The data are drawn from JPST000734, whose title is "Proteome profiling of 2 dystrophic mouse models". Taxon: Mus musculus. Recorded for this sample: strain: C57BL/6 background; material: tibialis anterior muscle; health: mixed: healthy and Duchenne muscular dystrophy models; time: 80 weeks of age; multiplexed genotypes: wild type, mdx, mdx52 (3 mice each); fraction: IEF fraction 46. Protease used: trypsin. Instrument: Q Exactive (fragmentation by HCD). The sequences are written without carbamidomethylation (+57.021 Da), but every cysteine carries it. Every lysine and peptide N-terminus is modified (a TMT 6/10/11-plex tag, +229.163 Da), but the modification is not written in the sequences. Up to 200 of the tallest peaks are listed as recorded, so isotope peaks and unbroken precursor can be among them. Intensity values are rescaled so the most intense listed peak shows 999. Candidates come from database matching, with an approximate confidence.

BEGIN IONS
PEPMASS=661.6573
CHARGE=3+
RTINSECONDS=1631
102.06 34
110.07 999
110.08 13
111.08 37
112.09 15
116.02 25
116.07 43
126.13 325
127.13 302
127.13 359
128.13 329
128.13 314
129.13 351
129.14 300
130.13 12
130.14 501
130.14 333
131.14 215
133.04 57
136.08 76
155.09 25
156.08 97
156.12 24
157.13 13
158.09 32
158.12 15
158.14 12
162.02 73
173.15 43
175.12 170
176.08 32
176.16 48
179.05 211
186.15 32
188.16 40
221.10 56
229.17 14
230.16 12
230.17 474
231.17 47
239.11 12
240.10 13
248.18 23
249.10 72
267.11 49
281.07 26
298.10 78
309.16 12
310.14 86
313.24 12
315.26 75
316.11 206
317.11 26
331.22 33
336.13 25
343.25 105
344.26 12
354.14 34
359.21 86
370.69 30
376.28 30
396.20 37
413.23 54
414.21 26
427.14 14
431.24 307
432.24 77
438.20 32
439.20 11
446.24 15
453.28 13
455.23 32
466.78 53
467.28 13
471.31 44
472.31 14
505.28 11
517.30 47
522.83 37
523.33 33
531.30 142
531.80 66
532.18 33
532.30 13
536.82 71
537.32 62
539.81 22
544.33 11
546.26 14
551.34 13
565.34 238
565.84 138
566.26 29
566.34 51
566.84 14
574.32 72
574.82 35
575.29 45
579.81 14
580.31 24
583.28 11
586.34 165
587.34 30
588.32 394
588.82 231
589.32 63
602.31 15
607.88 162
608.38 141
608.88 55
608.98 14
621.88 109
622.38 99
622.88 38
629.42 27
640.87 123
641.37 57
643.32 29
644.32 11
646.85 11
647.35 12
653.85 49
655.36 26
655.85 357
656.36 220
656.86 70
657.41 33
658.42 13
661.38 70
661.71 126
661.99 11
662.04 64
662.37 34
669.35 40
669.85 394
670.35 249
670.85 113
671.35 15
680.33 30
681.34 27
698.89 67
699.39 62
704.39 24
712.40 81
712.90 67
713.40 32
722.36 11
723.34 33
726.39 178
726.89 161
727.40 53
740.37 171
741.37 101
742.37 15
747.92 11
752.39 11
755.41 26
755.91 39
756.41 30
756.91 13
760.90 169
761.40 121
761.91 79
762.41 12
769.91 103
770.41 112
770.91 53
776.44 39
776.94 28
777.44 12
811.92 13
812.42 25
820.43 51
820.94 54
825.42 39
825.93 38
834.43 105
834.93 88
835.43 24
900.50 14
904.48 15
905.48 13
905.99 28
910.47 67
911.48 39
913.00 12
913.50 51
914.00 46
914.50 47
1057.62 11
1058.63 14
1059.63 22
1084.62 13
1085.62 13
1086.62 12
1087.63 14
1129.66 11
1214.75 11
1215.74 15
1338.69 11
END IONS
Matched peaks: 179.05 (y1+), 316.11 (y2+), 532.18 (y4+), 359.21 (b1+), 446.24 (b2+), 575.29 (b3+), 466.78 (b4++), 531.30 (b5++), 588.32 (b6++), 1338.69 (b7+), 669.85 (b7++), 726.39 (b8++), 769.91 (b9++), 834.43 (b10++), 298.10 (y2-H2O+), 427.14 (y3-H2O+), 579.81 (b6-NH3++), 760.90 (b9-H2O++), 825.42 (b10-H2O++), 331.22 (a1+), 336.13 (int. SEH-H2O), 354.14 (int. SEH), 102.06 (imm E), 110.07 (imm H), 133.04 (imm C(cam)), 136.08 (imm Y), 230.17 (tag ion), 126.13 (reporter ion), 127.13 (reporter ion), 127.13 (reporter ion), 128.13 (reporter ion), 128.13 (reporter ion), 129.13 (reporter ion), 129.14 (reporter ion), 130.13 (reporter ion), 130.14 (reporter ion), 130.14 (reporter ion), 131.14 (reporter ion), 111.08 (imm H iso1), 231.17 (tag ion iso1), 317.11 (y2+ iso1), 467.28 (b4++ iso1), 531.80 (b5++ iso1), 532.30 (b5++ iso2), 588.82 (b6++ iso1), 589.32 (b6++ iso2), 670.35 (b7++ iso1), 670.85 (b7++ iso2), 671.35 (b7++ iso3), 726.89 (b8++ iso1), 727.40 (b8++ iso2), 761.40 (b9-H2O++ iso1), 761.91 (b9-H2O++ iso2), 762.41 (b9-H2O++ iso3), 770.41 (b9++ iso1), 770.91 (b9++ iso2), 825.93 (b10-H2O++ iso1), 834.93 (b10++ iso1), 835.43 (b10++ iso2)
Potential peptides:
- ESEKENYLSEHC 99%
PTMs: only the fixed ones
Elemental formula: C78[13C]8H133N19[15N]2O30S
Theoretical neutral mass: 1981.9457 Da
Error: +2.2 ppm
Matched intensity: 57%
Bonds covered: 11 of 11
Protein match: Troponin I, fast skeletal muscle (Tnni2, P13412)
Observed mass: 1981.950 Da
Termini: one end was not made by the enzyme